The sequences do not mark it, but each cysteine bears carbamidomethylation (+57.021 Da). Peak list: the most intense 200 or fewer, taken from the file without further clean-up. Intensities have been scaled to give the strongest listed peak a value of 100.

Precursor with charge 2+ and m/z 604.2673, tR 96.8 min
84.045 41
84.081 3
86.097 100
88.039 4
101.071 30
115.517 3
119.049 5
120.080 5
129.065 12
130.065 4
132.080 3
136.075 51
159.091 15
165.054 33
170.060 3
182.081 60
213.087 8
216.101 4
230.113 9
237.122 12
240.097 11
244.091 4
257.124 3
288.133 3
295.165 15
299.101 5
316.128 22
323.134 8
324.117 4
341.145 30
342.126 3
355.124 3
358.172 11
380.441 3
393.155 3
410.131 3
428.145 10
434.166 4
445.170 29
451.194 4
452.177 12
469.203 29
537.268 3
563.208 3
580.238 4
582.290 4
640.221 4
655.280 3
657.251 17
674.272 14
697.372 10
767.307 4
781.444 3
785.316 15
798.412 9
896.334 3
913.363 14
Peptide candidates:
- WEEPDQQLY (0.99)
Modified residues: none
Calculated monoisotopic mass: 1206.5193 Da
Intensity explained: 69%
Observed mass: 1206.520 Da
Matched peaks: 86.097 Imm-L/I, 182.081 y1+, 136.075 Imm-Y, 84.045 Imm-E-H2O, 341.145 int(PDQ), 101.071 Imm-Q, 469.203 int(PDQQ), 445.170 b3+, 316.128 b2+, 657.251 b5+, 159.091 Imm-W, 785.316 b6+, 295.165 y2+, 913.363 b7+, 213.087 int(PD), 244.091 int(DQ), 324.117 int(EPD-H2O), 767.307 b6-H2O+, 88.039 Imm-D, 582.290 int(PDQQL), 896.334 b7-NH3+, 288.133 a2+, 342.126 int(EPD), 257.124 int(QQ)

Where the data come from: The enzyme used for digestion was trypsin. The experiment used Q Exactive Plus as its mass spectrometer.